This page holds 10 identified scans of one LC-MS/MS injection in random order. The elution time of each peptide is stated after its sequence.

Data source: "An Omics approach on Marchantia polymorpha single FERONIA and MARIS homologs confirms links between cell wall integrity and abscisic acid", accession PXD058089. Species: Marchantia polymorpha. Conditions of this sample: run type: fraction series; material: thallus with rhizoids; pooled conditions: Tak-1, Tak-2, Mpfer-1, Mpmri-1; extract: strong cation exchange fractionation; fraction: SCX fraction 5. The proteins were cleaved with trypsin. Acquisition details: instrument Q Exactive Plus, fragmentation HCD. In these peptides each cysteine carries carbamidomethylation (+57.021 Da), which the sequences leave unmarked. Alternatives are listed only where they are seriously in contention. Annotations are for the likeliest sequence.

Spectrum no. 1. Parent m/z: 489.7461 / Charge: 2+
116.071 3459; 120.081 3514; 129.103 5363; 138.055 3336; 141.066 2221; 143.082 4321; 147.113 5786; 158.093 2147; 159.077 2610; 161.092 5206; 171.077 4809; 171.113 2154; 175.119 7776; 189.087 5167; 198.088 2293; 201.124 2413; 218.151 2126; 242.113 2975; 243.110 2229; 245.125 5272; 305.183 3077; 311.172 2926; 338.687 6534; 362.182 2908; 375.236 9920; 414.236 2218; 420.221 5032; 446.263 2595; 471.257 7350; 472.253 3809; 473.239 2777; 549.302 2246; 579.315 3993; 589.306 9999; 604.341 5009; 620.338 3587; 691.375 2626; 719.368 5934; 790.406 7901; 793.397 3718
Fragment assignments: 790.406 y8 | 175.119 y1 | 719.368 y7 | 161.092 a2 | 189.087 b2 | 420.221 y4 | 604.341 y6 | 171.077 b2-H2O | 242.113 b3-H2O | 158.093 y1-NH3
Peptide call: STADLASTGR - 99%
tR = 20.2 min

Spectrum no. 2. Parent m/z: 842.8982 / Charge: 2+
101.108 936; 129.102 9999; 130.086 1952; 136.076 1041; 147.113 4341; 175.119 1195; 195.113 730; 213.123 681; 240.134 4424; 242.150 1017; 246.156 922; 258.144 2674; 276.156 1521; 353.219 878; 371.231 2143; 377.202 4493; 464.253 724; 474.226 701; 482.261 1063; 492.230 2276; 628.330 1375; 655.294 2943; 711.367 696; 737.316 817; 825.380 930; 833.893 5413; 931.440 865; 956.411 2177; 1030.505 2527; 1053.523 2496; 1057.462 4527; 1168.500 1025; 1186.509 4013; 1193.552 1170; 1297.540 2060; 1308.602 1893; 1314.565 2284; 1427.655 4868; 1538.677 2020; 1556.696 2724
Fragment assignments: 129.102 y1-H2O | 833.893 p-H2O++ | 1427.655 y12 | 1057.462 y9 | 377.202 y3 | 240.134 b2-H2O | 147.113 y1 | 1186.509 y10 | 655.294 y5 | 1556.696 y13 | 258.144 b2 | 1030.505 b9 | 1314.565 y11 | 492.230 y4 | 956.411 y8 | 371.231 b3 | 1297.540 y11-NH3 | 1538.677 b13 | 130.086 y1-NH3 | 1308.602 b11 | 276.156 y2 | 628.330 b5 | 482.261 b4-NH3 | 136.076 immonium Y | 1168.500 y10-H2O | 242.150 int. LQ | 101.108 a1 | 353.219 b3-H2O | 931.440 b8 | 711.367 b6-H2O
Peptide call: KELQETDSVYDTEK - 99%
tR = 34.2 min

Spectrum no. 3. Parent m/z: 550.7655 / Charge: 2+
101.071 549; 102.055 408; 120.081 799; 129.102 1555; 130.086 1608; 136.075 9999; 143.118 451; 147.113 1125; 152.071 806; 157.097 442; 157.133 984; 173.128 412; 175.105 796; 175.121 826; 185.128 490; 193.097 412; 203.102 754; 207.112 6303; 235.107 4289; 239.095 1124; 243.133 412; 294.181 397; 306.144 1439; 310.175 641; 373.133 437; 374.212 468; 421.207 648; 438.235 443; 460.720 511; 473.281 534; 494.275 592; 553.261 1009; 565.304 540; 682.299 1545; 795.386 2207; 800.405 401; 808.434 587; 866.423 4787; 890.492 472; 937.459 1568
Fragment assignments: 136.075 immonium Y | 207.112 a2 | 866.423 y7 | 235.107 b2 | 795.386 y6 | 130.086 y1-NH3 | 937.459 y8 | 129.102 y1-H2O | 682.299 y5 | 306.144 b3 | 147.113 y1 | 553.261 y4 | 157.133 int. AL-CO | 421.207 y3-NH3 | 310.175 y2 | 101.071 immonium Q | 460.720 y8-NH3++ | 185.128 int. AL | 438.235 y3 | 373.133 int. EDQ | 243.133 int. LE | 102.055 immonium E
Peptide call: YAALEDQYK - 99%
tR = 41.2 min

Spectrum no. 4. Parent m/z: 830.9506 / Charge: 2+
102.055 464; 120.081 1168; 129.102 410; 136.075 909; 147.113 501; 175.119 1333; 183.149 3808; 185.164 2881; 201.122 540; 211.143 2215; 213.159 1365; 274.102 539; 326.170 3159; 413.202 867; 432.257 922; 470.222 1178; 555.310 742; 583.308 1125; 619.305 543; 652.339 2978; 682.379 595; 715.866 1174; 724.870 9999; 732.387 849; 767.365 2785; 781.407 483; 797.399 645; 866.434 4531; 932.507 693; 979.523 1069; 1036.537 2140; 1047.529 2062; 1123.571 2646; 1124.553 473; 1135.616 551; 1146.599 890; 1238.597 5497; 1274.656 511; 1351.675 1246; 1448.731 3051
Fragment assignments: 724.870 y14++ | 1238.597 y12 | 866.434 y8 | 183.149 int. IP-CO | 326.170 int. PLD | 1448.731 y14 | 652.339 y6 | 185.164 a2 | 767.365 y7 | 1123.571 y11 | 211.143 int. IP | 1036.537 y10 | 213.159 b2 | 175.119 y1 | 1351.675 y13 | 470.222 int. PLDSG | 715.866 y14-H2O++ | 583.308 int. PLDSGI | 979.523 y9 | 432.257 y4 | 136.075 immonium Y | 413.202 int. PLDS | 682.379 b7 | 201.122 int. LS | 781.407 y15++
Peptide call: VIPLDSGIVDGYGLSR - 99%
tR = 84.2 min

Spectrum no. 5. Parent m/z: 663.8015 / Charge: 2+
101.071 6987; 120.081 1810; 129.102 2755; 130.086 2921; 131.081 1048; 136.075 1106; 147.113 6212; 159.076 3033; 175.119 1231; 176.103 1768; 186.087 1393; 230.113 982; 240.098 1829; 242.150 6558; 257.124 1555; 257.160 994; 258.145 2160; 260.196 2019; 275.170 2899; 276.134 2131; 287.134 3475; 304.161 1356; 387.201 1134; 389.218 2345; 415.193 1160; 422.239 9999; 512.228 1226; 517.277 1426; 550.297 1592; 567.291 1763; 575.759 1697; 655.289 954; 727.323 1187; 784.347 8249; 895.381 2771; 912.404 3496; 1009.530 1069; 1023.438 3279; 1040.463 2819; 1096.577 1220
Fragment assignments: 784.347 y6 | 101.071 immonium Q | 147.113 y1 | 912.404 y7 | 287.134 b3 | 1023.438 y8-NH3 | 159.076 b2 | 130.086 y1-NH3 | 1040.463 y8 | 895.381 y7-NH3 | 129.102 y1-H2O | 260.196 y2 | 120.081 immonium F | 567.291 y4 | 257.124 int. QQ | 186.087 int. GQ | 727.323 y5 | 415.193 b4 | 387.201 a4 | 131.081 a2 | 655.289 p-NH3++
Peptide call: TGQQQGCCFIK - 99%
tR = 34.8 min

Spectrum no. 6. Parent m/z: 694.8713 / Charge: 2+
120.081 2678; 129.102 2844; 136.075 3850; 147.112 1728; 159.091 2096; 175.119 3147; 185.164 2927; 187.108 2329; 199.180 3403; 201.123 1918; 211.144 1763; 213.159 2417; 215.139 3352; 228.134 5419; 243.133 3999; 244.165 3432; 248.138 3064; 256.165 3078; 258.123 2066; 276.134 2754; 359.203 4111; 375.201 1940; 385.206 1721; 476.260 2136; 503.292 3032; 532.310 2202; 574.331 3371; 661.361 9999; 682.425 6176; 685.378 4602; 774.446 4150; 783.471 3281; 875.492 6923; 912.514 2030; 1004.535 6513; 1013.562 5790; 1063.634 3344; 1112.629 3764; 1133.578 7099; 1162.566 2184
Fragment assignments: 661.361 y6 | 1133.578 y10 | 875.492 y8 | 1004.535 y9 | 774.446 y7 | 574.331 y5 | 175.119 y1 | 256.165 b3 | 503.292 y4 | 385.206 b4
Peptide call: AAIEETLSATLNR - 99%
tR = 76.8 min

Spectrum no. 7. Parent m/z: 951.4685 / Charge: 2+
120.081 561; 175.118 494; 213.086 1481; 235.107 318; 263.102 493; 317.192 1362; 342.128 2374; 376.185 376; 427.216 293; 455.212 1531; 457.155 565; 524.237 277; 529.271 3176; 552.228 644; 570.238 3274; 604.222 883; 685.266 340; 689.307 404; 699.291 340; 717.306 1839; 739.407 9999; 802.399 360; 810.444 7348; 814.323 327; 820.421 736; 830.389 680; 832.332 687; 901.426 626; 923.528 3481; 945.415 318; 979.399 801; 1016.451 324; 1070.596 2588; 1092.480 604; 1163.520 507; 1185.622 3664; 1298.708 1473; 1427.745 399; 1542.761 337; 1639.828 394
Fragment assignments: 739.407 y7 | 810.444 y8 | 1185.622 y11 | 923.528 y9 | 570.238 int. PDELD | 529.271 y5 | 1070.596 y10 | 342.128 int. PDE | 717.306 b6 | 455.212 int. PDEL | 213.086 int. DP | 1298.708 y12 | 317.192 y3 | 604.222 b5 | 979.399 b8 | 820.421 y15++ | 832.332 b7 | 1092.480 b9 | 457.155 int. DPDE | 120.081 immonium F | 1163.520 b10 | 175.118 y1 | 263.102 b2 | 689.307 a6 | 1427.745 y13 | 1639.828 y15 | 376.185 int. LDF | 699.291 b6-H2O | 1542.761 y14 | 814.323 b7-H2O | 235.107 a2
Peptide call: FDPDELDFLAPIPDAAR - 99%
tR = 95.2 min

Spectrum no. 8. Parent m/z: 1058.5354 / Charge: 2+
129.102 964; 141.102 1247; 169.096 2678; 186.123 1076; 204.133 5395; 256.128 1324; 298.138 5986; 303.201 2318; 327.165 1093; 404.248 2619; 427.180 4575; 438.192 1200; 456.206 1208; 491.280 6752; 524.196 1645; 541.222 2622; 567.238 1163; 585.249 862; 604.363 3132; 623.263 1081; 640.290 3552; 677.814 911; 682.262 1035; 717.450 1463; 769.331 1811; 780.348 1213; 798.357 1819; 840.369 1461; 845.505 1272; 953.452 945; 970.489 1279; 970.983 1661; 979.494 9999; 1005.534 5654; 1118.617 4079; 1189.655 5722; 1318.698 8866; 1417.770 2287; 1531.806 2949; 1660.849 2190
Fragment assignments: 979.494 y18++ | 1318.698 y12 | 491.280 y5 | 298.138 int. PAE | 1189.655 y11 | 1005.534 y9 | 204.133 y2 | 427.180 int. PAEE | 1118.617 y10 | 640.290 int. PAEENV | 604.363 y6 | 1531.806 y14 | 169.096 int. AP | 541.222 int. PAEEN | 404.248 y4 | 303.201 y3 | 1417.770 y13 | 1660.849 y15 | 798.357 b8 | 970.983 y18-NH3++ | 717.450 y7 | 256.128 b3 | 970.489 y18-H2O++ | 845.505 y8 | 141.102 int. AP-CO | 780.348 b8-H2O | 456.206 b5 | 438.192 b5-H2O | 567.238 b6-H2O | 327.165 b4 | 186.123 y2-H2O | 682.262 b7-NH3 | 129.102 y1-H2O | 585.249 b6
Peptide call: SAPAEENVEALCQLLSTVGK - 99%
tR = 95.6 min

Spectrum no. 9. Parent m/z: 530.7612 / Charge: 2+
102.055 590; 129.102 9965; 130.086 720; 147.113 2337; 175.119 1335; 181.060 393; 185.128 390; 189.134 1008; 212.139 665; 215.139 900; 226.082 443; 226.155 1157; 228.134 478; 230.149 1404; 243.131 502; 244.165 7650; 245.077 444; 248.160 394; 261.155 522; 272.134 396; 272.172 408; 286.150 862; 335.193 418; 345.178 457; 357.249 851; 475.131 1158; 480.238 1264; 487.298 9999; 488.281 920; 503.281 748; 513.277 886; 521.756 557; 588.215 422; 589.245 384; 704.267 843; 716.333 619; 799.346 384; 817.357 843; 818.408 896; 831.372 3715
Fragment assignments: 129.102 y1-H2O | 244.165 y2 | 831.372 y7 | 147.113 y1 | 230.149 b2 | 480.238 y8++ | 475.131 int. DEDD | 226.155 y2-H2O | 357.249 y3 | 704.267 b6 | 817.357 b7 | 130.086 y1-NH3 | 212.139 b2-H2O | 102.055 immonium E | 521.756 p-H2O++ | 345.178 b3 | 799.346 b7-H2O | 589.245 b5
Peptide call: TKDEDDIPK - 99%
tR = 14.8 min

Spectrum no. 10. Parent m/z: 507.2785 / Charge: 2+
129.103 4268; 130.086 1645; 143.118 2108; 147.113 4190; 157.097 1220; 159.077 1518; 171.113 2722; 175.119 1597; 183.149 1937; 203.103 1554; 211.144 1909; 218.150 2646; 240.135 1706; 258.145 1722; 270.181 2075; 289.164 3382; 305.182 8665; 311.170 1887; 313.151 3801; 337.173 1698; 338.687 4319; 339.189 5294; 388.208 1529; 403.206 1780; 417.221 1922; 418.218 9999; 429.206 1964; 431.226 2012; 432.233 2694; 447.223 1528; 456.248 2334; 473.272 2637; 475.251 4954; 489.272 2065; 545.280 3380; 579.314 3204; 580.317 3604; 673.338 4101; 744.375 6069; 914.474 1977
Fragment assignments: 744.375 y7 | 129.103 a2 | 673.338 y6 | 545.280 y5 | 270.181 b3 | 914.474 y9 | 417.221 y4 | 337.173 y6++ | 175.119 y1 | 157.097 b2
Peptide call: VGLAQQNAGR - 99%
tR = 20.0 min